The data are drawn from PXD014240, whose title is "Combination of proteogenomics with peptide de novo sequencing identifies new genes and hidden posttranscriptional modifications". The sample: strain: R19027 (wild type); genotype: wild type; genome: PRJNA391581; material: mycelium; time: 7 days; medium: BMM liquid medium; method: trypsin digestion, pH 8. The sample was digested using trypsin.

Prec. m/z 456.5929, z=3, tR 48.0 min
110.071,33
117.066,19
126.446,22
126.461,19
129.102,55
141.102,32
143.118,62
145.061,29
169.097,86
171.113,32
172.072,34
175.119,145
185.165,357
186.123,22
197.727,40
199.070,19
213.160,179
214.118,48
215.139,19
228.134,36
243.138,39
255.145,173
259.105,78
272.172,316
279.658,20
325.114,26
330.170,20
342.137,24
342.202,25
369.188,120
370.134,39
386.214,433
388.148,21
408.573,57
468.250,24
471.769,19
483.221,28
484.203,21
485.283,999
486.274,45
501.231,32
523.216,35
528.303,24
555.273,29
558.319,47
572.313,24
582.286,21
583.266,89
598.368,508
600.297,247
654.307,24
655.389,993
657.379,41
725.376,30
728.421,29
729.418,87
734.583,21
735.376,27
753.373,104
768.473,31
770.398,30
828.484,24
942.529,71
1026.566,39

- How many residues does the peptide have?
  A total of 13 residues.

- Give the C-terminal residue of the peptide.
  Arginine, symbol R.

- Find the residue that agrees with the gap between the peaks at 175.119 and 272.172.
  The gap amounts to 97.053; the matching residue is proline (P) at residue mass 97.053.

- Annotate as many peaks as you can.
  175.12 -> y1, 272.17 -> y2, 386.21 -> y3, 485.28 -> y4, 598.37 -> y5, 655.39 -> y6, 768.47 -> y7, 1026.57 -> y10, 213.16 -> b2, 342.20 -> b3, 600.30 -> b6, 770.40 -> b8, 255.15 -> y2-17, 369.19 -> y3-17, 582.29 -> b6-18, 583.27 -> b6-17, 753.37 -> b8-17, 185.17 -> a2, 117.07 -> internal SG-28, 143.12 -> internal LG-28, 145.06 -> internal SG, 171.11 -> internal LG, 172.07 -> internal GN, 186.12 -> internal VN-28, 214.12 -> internal VN, 228.13 -> internal NL, 259.11 -> internal SGN, 388.15 -> internal ESGN

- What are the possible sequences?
  VLESGNLGLVNPR
Confidence: 0.99

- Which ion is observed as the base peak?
  At m/z 485.283 the ion is y4, which denotes the last 4 residues (VNPR), charge 1+.

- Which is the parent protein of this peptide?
  Cupin type-2 domain-containing protein (SMACR_03348, A0A8S8ZK08), residues 77 to 89.

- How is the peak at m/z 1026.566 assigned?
  At m/z 1026.566: y10, corresponding to the last 10 residues (SGNLGLVNPR), charge 1+.